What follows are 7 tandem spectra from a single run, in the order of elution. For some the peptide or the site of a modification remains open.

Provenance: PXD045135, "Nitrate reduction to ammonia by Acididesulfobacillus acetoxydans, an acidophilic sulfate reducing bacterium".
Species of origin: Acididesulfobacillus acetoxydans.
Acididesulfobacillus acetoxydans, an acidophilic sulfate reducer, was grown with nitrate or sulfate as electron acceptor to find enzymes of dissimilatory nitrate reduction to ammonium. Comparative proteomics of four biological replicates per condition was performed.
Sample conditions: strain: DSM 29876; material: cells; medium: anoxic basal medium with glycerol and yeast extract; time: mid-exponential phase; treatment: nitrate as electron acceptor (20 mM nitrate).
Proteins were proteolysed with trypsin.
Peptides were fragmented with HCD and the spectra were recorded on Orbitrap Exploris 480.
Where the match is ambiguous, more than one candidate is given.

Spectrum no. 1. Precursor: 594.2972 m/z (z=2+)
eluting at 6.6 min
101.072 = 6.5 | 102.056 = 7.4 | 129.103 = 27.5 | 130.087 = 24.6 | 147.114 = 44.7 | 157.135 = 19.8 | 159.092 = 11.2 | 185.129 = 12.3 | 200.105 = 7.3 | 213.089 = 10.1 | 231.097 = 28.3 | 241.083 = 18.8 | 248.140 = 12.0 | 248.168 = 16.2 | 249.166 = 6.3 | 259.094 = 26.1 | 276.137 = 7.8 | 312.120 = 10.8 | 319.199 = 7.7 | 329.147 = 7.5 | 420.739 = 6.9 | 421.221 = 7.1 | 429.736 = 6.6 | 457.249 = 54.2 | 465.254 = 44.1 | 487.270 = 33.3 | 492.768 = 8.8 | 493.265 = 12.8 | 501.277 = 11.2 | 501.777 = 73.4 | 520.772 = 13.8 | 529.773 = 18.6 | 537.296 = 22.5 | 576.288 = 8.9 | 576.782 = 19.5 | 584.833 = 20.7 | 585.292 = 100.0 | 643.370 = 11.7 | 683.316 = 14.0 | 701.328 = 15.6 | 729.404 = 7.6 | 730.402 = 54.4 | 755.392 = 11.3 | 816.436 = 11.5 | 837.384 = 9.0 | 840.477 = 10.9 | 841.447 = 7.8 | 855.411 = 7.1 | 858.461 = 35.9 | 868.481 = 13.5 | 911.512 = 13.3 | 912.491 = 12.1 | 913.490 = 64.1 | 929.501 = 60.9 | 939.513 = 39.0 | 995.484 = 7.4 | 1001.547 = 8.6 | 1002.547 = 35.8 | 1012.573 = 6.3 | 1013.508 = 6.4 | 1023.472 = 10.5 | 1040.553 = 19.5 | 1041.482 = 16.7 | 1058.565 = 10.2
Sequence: EEAQSRPGWK
Assignment confidence: firm, 99%
Precursor error: +5.7 ppm | Residues the ladder does not order: P7-W9
Ions assigned: 101.072 = immonium Q, 102.056 = a1, 129.103 = y1-H2O, 130.087 = y1-NH3, 147.114 = y1, 159.092 = immonium W, 200.105 = internal AQ, 231.097 = a2, 241.083 = b2-H2O, 259.094 = b2, 312.120 = b3-H2O, 329.147 = internal EAQ, 421.221 = y7-NH3++, 429.736 = y7++, 465.254 = y8++, 487.270 = y4, 520.772 = y9-H2O++, 529.773 = y9++, 585.292 = p-H2O++, 643.370 = y5, 683.316 = b6-H2O, 701.328 = b6, 730.402 = y6, 837.384 = b8-H2O, 858.461 = y7, 929.501 = y8, 1023.472 = b9-H2O, 1041.482 = b9

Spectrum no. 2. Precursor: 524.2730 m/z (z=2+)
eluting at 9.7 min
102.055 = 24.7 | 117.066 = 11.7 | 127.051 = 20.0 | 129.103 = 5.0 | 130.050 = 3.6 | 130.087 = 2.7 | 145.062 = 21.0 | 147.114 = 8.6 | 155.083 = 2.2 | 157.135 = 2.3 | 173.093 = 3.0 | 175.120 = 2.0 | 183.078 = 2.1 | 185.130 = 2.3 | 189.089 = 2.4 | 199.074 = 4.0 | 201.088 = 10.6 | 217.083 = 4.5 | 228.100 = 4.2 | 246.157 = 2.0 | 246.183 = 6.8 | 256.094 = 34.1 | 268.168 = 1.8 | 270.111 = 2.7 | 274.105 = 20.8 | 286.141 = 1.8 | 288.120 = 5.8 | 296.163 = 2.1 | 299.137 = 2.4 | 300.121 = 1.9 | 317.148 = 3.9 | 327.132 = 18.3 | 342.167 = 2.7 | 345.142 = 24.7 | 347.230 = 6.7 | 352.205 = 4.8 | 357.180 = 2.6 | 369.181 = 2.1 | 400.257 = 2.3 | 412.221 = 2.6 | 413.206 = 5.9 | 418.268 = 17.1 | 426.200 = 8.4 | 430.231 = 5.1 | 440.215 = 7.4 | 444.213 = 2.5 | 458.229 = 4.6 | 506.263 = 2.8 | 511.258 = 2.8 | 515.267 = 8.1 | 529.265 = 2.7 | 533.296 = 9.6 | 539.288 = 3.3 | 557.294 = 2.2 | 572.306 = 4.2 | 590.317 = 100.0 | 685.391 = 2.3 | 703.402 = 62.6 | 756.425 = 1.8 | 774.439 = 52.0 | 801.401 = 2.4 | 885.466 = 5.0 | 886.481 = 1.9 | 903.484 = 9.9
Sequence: GSEALGDATVK
Assignment confidence: firm, 99%
Precursor error: +6.7 ppm | Residues the ladder does not order: G1-S2
Ions assigned: 102.055 = immonium E, 117.066 = a2, 127.051 = b2-H2O, 129.103 = y1-H2O, 130.087 = y1-NH3, 145.062 = b2, 147.114 = y1, 155.083 = internal AT-H2O, 157.135 = internal AL-CO, 173.093 = internal AT, 183.078 = internal EA-H2O, 185.130 = internal AL, 189.089 = internal SE-CO, 199.074 = internal SE-H2O, 201.088 = internal EA, 217.083 = internal SE, 246.183 = y2, 256.094 = b3-H2O, 270.111 = internal SEA-H2O, 274.105 = b3, 286.141 = internal LGD, 288.120 = internal SEA, 317.148 = a4, 327.132 = b4-H2O, 345.142 = b4, 347.230 = y3, 352.205 = y7++, 357.180 = internal ALGD, 400.257 = y4-H2O, 418.268 = y4, 430.231 = a5, 440.215 = b5-H2O, 458.229 = b5, 515.267 = p-H2O++, 533.296 = y5, 572.306 = y6-H2O, 590.317 = y6, 685.391 = y7-H2O, 703.402 = y7, 756.425 = y8-H2O, 774.439 = y8, 885.466 = y9-H2O, 903.484 = y9

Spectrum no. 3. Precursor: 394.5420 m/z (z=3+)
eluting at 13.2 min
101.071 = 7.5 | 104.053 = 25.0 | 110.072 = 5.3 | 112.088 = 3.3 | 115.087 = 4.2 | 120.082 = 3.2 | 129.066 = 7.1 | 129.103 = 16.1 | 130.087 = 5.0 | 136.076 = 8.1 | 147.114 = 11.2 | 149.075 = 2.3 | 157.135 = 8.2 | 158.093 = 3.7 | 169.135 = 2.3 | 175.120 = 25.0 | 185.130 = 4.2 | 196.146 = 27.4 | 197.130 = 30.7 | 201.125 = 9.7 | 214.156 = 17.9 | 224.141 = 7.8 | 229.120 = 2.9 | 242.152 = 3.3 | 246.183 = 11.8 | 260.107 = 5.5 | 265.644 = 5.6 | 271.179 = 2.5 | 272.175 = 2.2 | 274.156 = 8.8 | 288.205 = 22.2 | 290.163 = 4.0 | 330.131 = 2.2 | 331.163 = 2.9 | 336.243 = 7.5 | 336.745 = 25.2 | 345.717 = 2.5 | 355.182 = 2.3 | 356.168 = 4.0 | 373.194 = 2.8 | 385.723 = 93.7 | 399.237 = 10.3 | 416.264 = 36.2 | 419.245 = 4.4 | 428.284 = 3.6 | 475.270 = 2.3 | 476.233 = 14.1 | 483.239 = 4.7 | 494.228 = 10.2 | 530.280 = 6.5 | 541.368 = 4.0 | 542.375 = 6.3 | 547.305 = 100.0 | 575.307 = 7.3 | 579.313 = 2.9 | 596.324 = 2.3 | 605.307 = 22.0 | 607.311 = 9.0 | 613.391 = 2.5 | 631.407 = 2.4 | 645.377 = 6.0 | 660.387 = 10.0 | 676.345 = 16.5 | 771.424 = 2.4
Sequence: SDKYLVDDVK
Assignment confidence: good, 90%
Precursor error: +5.6 ppm | Residues the ladder does not order: S1-K3
Ions assigned: 129.103 = y1-H2O, 130.087 = y1-NH3, 136.076 = immonium Y, 147.114 = y1, 246.183 = y2, 331.163 = b3, 476.233 = y4, 494.228 = b4, 575.307 = y5, 579.313 = a5, 607.311 = b5
Apparently also in the isolation window: LAGEFPR (2+), giving 175.120 = y1, 185.130 = b2, 242.152 = b3, 272.175 = y2, 419.245 = y3, 605.307 = y5, 676.345 = y6

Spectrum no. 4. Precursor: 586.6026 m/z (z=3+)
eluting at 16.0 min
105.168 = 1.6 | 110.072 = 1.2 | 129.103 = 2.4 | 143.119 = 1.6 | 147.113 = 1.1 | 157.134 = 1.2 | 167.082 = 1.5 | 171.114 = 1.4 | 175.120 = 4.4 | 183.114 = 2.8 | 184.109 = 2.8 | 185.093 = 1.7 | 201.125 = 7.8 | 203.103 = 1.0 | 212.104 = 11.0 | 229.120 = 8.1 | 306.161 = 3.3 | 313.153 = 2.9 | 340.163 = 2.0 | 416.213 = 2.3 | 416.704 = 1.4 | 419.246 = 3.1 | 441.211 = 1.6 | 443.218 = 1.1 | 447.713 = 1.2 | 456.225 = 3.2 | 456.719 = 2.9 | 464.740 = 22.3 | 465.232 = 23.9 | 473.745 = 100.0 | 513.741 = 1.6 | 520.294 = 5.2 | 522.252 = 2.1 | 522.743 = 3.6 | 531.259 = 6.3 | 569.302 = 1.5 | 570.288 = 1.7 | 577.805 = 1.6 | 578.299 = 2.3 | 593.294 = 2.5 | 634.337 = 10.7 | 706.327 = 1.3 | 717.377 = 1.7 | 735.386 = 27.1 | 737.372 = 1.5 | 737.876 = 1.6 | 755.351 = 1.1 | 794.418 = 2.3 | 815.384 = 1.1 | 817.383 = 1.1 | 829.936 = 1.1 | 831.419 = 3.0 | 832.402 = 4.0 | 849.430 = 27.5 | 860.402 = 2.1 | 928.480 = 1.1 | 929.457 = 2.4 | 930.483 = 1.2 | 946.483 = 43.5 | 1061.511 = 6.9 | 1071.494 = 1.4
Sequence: GSTTGNYM(+15.99)LSHPDFSK
Assignment confidence: good, 90%
Precursor error: +7.6 ppm | Residues the ladder does not order: G1-T4, G5-M8, S10-H11, P12-S15
Ions assigned: 110.072 = immonium H, 129.103 = y1-H2O, 147.113 = y1, 593.294 = y5, 706.327 = y12++, 817.383 = y7, 930.483 = y8

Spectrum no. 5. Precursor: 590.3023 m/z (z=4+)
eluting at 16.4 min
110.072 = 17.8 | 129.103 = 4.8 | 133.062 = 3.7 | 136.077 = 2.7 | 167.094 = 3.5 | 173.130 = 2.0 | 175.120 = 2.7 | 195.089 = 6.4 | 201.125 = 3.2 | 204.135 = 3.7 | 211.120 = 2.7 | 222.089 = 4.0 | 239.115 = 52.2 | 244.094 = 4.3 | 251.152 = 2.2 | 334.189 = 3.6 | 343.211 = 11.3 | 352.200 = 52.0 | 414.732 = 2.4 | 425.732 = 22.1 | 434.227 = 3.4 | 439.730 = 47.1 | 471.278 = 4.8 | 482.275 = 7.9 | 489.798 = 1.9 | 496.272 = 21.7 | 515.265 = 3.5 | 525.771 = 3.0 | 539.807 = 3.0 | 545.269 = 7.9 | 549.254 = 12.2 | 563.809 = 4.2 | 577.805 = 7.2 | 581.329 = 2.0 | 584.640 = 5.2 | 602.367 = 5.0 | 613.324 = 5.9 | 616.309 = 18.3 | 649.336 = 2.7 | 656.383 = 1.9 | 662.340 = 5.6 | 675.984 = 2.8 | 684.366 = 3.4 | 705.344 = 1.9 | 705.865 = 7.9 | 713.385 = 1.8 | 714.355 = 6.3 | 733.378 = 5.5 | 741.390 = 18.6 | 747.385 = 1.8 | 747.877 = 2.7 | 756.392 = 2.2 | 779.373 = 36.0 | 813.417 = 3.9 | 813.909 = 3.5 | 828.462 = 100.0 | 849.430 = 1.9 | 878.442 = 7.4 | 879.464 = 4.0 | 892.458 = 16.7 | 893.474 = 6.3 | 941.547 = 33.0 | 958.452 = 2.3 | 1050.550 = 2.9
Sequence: ISGEVHRLPGYSNTNALDTEGK
Assignment confidence: good, 90%
Precursor error: +8.0 ppm | Residues the ladder does not order: I1-S2, G3-N13, G21-K22
Ions assigned: 110.072 = immonium H, 129.103 = y1-H2O, 136.077 = immonium Y, 167.094 = y3++, 173.130 = a2, 201.125 = b2, 204.135 = y2, 434.227 = y4, 549.254 = y5, 662.340 = y6, 705.865 = b13++, 733.378 = y7, 747.385 = b14-H2O++, 747.877 = b14-NH3++, 756.392 = b14++, 813.417 = b15++
Apparently also in the isolation window: LRDEGIGHLYASDAPR (3+), giving 175.120 = y1, 343.211 = y3, 545.269 = y5, 616.309 = y6, 741.390 = b7, 779.373 = y7, 892.458 = y8

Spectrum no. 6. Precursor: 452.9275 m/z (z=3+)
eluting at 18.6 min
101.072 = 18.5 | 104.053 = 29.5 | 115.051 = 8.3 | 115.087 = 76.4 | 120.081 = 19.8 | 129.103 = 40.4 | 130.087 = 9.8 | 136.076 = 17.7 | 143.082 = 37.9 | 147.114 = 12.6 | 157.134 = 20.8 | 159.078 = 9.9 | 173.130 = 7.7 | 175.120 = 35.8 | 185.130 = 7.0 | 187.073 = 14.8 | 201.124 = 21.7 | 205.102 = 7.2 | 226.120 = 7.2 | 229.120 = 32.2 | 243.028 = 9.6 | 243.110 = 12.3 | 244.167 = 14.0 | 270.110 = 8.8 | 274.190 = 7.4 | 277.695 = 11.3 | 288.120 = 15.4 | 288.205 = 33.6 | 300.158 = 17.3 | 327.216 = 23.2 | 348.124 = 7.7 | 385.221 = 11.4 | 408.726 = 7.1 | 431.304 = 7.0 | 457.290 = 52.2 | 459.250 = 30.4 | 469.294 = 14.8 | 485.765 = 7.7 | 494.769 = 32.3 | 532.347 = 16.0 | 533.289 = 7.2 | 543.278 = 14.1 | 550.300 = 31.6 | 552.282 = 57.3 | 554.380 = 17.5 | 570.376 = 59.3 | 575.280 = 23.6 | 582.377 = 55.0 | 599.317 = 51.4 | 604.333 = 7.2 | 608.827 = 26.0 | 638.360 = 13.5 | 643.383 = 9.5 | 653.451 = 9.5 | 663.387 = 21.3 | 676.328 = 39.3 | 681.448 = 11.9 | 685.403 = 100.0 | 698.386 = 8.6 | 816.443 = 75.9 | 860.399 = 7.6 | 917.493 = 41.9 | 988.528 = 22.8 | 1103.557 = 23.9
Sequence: GRVVGLVTDGDLR
Assignment confidence: good, 90%
Precursor error: +6.3 ppm | Residues the ladder does not order: G1-G5, D9-D11
Ions assigned: 175.120 = y1, 288.205 = y2, 385.221 = y3-H2O, 469.294 = b5, 554.380 = a6, 575.280 = y5, 582.377 = b6, 653.451 = a7, 676.328 = y6, 681.448 = b7
Apparently also in the isolation window: AALDATMDLGRPK (3+), giving 143.082 = b2, 147.114 = y1, 244.167 = y2, 457.290 = y4, 543.278 = b6, 570.376 = y5, 685.403 = y6, 816.443 = y7, 917.493 = y8, 988.528 = y9, 1103.557 = y10

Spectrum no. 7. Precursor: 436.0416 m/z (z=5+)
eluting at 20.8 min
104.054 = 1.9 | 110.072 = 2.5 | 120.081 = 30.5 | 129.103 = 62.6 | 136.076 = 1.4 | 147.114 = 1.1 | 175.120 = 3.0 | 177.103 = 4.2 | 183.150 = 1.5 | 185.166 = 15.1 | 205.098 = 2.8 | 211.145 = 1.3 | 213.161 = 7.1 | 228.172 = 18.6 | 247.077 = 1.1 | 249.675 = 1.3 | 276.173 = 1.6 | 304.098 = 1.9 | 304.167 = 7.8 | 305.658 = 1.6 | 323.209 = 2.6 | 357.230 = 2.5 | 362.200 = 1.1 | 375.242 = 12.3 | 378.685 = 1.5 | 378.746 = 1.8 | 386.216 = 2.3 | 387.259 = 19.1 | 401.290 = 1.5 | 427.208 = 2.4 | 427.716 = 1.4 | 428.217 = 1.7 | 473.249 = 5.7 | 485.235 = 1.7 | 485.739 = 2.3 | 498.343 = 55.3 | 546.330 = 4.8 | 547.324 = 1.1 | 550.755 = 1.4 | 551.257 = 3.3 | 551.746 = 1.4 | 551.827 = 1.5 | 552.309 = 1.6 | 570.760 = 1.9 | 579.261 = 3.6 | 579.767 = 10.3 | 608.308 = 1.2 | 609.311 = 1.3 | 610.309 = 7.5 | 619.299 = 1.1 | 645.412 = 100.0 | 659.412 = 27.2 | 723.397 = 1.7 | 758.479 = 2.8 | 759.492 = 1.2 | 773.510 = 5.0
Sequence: AGLRKEEVDLLVPHQANMR
Assignment confidence: tentative, 60%
Close rivals: other, tentative, 40%
Ions assigned: 104.054 = immonium M, 110.072 = immonium H, 175.120 = y1, 378.685 = y6++, 427.208 = y7++, 619.299 = y5
Apparently also in the isolation window: VKFPLIR (2+), giving 228.172 = b2, 375.242 = b3, 401.290 = y3, 498.343 = y4, 645.412 = y5